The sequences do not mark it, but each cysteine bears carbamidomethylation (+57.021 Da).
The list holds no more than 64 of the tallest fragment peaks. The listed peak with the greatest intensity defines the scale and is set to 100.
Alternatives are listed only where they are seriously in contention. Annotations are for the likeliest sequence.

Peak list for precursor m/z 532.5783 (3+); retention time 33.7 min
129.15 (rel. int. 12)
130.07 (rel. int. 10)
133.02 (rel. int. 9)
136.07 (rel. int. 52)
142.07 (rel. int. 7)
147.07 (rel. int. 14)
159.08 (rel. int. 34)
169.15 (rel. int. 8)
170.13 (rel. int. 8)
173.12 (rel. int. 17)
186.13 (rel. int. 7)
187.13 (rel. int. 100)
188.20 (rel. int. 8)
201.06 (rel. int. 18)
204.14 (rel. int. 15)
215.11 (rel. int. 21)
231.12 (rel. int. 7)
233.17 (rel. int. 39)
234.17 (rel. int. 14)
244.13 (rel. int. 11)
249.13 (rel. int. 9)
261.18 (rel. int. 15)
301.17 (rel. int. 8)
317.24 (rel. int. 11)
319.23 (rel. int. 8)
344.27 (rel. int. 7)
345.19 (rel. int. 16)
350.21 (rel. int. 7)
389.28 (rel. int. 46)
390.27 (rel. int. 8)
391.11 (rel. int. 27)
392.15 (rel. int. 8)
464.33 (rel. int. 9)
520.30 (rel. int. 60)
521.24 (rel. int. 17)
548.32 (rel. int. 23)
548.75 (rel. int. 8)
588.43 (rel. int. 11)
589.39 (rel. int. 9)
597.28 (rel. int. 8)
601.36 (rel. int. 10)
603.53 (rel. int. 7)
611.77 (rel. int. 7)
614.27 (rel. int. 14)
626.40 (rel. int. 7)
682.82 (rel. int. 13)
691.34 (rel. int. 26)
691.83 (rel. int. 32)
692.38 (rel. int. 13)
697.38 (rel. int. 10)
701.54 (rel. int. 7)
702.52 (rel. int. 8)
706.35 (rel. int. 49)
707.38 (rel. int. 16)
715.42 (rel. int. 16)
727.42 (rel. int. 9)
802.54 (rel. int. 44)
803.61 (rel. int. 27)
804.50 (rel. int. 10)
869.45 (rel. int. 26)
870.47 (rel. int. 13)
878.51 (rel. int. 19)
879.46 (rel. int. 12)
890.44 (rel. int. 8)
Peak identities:
  187.13 a2
  136.07 immonium Y
  159.08 y3++
  691.34 y11++
  215.11 b2
  878.51 y7
  715.42 y6
  147.07 y1
  879.46 y7 isotope
  129.15 y1-H2O
  317.24 y3
  601.36 y5
  464.33 y4
  301.17 y5++
  611.77 y10++
Proposed sequence: DVCDDLYNHFGIK - good
Mods: only the fixed ones
Calculated mass: 1594.7086 Da
Bond coverage: 8 of 12
From protein: Glutamine synthetase (Nmar_1771, A9A3W7)
Species: Nitrosopumilus maritimus

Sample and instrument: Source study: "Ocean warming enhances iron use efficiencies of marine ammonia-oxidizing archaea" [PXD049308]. The sample under study is from Nitrosopumilus maritimus SCM1. Sample details: strain: SCM1; material: whole cells; medium: trace metal clean medium with 1 mM ammonia. Proteolysis was carried out with trypsin. Acquired on Orbitrap Fusion. Low-resolution MS/MS; allow 0.5 m/z on fragment masses.